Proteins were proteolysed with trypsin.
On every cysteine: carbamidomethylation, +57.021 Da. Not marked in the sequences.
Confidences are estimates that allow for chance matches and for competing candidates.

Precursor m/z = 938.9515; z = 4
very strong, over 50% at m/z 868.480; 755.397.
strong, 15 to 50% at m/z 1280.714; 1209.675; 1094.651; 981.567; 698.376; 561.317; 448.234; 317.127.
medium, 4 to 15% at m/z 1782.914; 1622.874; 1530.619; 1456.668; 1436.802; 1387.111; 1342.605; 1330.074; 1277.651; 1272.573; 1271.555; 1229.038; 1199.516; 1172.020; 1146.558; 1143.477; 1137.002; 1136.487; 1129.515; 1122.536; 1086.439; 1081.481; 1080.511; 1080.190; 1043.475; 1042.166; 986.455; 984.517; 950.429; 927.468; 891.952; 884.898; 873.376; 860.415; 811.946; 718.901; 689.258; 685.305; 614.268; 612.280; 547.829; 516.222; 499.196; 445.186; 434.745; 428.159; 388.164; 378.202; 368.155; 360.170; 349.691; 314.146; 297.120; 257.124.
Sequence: MANAGAICCHLSEDKQLACGEGVADLIIGHLCIR
How sure: almost certain
Close rivals: none found
Modifications: only the fixed ones; Monoisotopic mass: 3751.7725 Da; Backbone bonds with an ion: 21 of 33; Measured neutral mass: 3751.777 Da; Order not shown by the fragments: M1-N3, C8-H10, S12-D14, K15-L17, G20-E21, G22-V23, C32-R34
Matched peaks:
- y3, 448.234
- y4, 561.317
- y5, 698.376
- y5 2+, 349.691
- y6, 755.397
- y6 2+, 378.202
- y7, 868.480
- y7 2+, 434.745
- y8, 981.567
- y9, 1094.651
- y9 2+, 547.829
- y10, 1209.675
- y11, 1280.714
- y13, 1436.802
- y13 2+, 718.901
- y15, 1622.874
- y15 2+, 811.946
- y16, 1782.914
- y16 2+, 891.952
- y17 2+, 927.468
- y23 2+, 1277.651
- y27 3+, 1042.166
- y30 3+, 1122.536
- b3, 317.127
- b4, 388.164
- b5, 445.186
- b6, 516.222
- b10, 1086.439
- b11, 1199.516
- b14, 1530.619
- b17 2+, 950.429
- b25 2+, 1330.074
- b5-NH3, 428.159
- b6-NH3, 499.196
- b7-NH3, 612.280
- a4, 360.170
- internal-ANA, 257.124
- internal-ANAG, 314.146